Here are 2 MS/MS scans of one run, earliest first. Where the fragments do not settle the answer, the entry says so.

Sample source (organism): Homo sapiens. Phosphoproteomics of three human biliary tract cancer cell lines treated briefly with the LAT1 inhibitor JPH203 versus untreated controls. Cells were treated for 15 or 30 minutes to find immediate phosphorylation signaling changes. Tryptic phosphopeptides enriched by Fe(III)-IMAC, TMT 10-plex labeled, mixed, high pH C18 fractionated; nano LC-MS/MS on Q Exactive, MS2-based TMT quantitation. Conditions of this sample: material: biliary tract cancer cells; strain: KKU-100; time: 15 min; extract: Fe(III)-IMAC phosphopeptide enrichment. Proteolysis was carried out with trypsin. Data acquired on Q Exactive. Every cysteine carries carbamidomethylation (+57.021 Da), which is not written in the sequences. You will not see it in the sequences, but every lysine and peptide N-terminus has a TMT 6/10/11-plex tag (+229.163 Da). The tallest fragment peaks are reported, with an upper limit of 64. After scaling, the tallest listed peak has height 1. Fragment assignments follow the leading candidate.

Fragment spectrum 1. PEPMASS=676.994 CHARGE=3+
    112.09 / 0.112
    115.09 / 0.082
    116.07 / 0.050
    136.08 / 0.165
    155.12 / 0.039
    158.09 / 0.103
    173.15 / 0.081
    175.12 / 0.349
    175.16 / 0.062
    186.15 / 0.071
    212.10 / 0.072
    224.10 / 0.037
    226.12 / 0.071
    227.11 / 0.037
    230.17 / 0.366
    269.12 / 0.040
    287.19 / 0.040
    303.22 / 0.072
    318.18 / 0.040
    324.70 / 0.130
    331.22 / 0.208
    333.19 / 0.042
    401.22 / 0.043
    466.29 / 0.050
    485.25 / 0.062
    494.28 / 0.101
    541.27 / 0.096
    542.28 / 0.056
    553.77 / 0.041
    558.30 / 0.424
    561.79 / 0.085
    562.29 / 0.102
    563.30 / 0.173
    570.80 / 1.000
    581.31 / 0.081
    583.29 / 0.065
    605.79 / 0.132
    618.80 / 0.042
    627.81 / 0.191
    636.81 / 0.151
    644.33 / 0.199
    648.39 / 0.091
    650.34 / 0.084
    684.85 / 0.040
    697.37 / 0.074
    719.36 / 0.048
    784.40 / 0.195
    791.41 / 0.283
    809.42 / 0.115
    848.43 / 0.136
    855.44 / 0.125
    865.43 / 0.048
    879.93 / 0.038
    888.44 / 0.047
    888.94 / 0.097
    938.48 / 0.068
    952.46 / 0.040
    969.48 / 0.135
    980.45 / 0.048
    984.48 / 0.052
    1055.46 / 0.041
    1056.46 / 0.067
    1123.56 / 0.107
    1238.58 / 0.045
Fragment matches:
- 175.12: y(1)+ +R
- 333.19: y(3)+ +SA
- 558.30: y(5)+ +PQ
- 401.22: y(7)++ +SR
- 542.28: y(10)++ +PNA
- 570.80: y(11)++ +G
- 684.85: y(13)++ +ID
- 331.22: b(1)+ +T
- 494.28: b(2)+ +Y
- 158.09: y(1)-NH3+
- 541.27: y(5)-NH3+
- 697.37: y(6)-NH3+
- 784.40: y(7)-NH3+
- 855.44: y(8)-NH3+
- 969.48: y(9)-NH3+
- 485.25: y(9)-NH3++
- 1123.56: y(11)-NH3+
- 561.79: y(11)-H2O++
- 562.29: y(11)-NH3++
- 1238.58: y(12)-NH3+
- 719.36: y(14)-H3PO4++
- 563.30: b(3)-H3PO4+
- 791.41: b(5)-H3PO4+
- 848.43: b(6)-H3PO4+
- 303.22: a(1)+
- 466.29: a(2)+
- 644.33: parent-H3PO4+++
- 212.10: int PN
- 226.12: int PQ
- 269.12: int GPN
- 112.09: imm(R-NH3)
- 136.08: imm(Y)
- 230.17: intact tag
Possible identities:
1) TYS[+79.9663]IDGPNASRPQSAR - 99%
Mods: phosphorylation on S3; Formula: C79[13C]4H135N25[15N]O31P; Calculated monoisotopic mass: 2027.9629 Da; Species: Homo sapiens; Order not shown by the fragments: I4-D5, P7-A9, S10-R11, P12-Q13, S14-A15

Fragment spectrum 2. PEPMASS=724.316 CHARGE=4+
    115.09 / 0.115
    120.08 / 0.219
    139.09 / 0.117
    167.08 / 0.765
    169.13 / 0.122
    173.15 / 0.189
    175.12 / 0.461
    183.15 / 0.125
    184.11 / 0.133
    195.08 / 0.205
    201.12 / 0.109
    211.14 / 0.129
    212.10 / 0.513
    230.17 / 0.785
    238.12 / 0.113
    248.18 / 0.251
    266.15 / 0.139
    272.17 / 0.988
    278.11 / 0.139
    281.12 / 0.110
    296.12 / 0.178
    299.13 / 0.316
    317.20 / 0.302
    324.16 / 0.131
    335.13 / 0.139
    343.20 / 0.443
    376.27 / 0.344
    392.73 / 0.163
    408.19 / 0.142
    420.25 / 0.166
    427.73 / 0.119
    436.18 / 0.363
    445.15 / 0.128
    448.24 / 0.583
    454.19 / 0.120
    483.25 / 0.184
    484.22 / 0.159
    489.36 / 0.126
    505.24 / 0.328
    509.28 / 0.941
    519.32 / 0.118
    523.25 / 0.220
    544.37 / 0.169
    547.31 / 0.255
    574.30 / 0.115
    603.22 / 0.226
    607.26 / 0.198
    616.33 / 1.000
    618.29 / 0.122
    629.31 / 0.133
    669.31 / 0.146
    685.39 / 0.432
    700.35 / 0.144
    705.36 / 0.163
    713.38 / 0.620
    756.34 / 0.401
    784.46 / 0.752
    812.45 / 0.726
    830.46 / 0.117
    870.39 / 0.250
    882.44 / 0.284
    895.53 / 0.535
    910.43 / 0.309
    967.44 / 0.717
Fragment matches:
- 175.12: y(1)+ +R
- 272.17: y(2)+ +P
- 607.26: y(5)+ +PAS[+79.9663]
- 317.20: b(1)+ +S
- 448.24: b(2)+ +M
- 547.31: b(3)+ +V
- 910.43: b(6)+ +S[+79.9663]PV
- 509.28: y(5)-H3PO4+
- 669.31: y(6)-H3PO4+
- 756.34: y(7)-H3PO4+
- 870.39: y(8)-H3PO4+
- 967.44: y(9)-H3PO4+
- 484.22: y(9)-H3PO4++
- 616.33: b(4)-H3PO4+
- 713.38: b(5)-H3PO4+
- 812.45: b(6)-H3PO4+
- 420.25: a(2)+
- 519.32: a(3)+
- 882.44: a(6)+
- 184.11: int PN-CO
- 201.12: int IS
- 212.10: int PN
- 281.12: int PNS-H2O
- 299.13: int PNS
- 230.17: intact tag
Possible identities:
1) SMVS[+79.9663]PVPS[+79.9663]PTGTISVPNSCPAS[+79.9663]PR - 65%
2) SMVS[+79.9663]PVPSPTGTIS[+79.9663]VPNSCPAS[+79.9663]PR - 15%
3) SMVS[+79.9663]PVPSPTGT[+79.9663]ISVPNSCPAS[+79.9663]PR - 10%
4) SMVS[+79.9663]PVPSPT[+79.9663]GTISVPNSCPAS[+79.9663]PR - 10%
Species: Homo sapiens